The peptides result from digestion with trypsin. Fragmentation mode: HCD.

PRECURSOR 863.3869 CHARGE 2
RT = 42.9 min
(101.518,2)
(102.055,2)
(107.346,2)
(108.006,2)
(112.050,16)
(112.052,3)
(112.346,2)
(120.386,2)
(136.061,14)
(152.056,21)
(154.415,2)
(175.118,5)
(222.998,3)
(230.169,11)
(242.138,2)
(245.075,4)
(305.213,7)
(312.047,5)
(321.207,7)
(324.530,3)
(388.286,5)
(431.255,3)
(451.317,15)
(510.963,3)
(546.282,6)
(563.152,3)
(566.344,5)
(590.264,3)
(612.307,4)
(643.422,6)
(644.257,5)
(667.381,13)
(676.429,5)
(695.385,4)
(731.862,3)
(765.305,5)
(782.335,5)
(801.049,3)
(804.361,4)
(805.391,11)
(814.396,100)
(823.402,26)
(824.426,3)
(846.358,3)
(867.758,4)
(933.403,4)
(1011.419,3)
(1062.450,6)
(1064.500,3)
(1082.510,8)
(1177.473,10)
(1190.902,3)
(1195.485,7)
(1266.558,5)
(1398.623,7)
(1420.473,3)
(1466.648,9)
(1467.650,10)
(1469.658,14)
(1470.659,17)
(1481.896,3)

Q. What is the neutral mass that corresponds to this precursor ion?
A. Result 1724.759 Da; calc: (m/z − 1.00728) × 2.

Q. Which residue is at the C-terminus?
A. Lysine, written K.

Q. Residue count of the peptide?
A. The peptide has 9 residues.

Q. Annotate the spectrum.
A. {"y1 +K(tmtpro)": 451.32, "y2 +D": 566.34, "y3 +E": 695.39, "y4 +E": 824.43, "y6 +EE": 1082.51, "b3 +(tmtpro)-GS(ph)D": 644.26, "y6-H2O": 1064.50, "y7-H2O++": 590.26, "y8-H3PO4": 1266.56, "b2-H3PO4": 431.26, "b3-H3PO4": 546.28, "b5-H3PO4": 804.36, "b6-H3PO4": 933.40, "b7-H3PO4": 1062.45, "b8-H3PO4": 1177.47, "prec-H3PO4++": 814.40, "Imm-E": 102.06, "intact tag": 305.21}

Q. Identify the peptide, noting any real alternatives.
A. (tmtpro)-GS(ph)DEEEEDK(tmtpro) [99%]